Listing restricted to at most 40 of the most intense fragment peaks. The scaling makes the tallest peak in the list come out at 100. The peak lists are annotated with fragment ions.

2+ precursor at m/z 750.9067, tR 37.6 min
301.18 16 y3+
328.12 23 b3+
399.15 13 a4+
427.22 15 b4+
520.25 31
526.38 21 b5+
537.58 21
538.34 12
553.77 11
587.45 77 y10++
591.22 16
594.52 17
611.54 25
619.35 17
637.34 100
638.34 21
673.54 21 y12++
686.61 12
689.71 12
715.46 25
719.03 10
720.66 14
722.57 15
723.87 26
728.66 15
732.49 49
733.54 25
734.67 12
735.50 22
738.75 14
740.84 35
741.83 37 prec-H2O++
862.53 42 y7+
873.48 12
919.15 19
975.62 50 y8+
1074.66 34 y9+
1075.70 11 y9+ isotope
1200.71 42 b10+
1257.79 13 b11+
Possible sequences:
- (+26.02)-EGDVVIIRYEGPK (85%)
Calculated monoisotopic mass: 1499.7984 Da | Precursor error: +0.3 ppm | Explained intensity: 42% | Bonds covered: 7 of 12 | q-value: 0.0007 | Source protein: Dihydroxy-acid dehydratase (ilvD, P51785) | Residues: 428-440 | Protein's organism: Bacillus subtilis

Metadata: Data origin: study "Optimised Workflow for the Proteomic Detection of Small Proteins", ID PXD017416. Sample: Bacillus subtilis subsp. subtilis str. 168. Sample conditions: strain: 168 trp+; material: cells (intracellular proteins); extract: Lys-C digest; method: LTQ Orbitrap Elite, CID. Fragmentation | CID. MS2 resolution: low (0.5 m/z tolerance).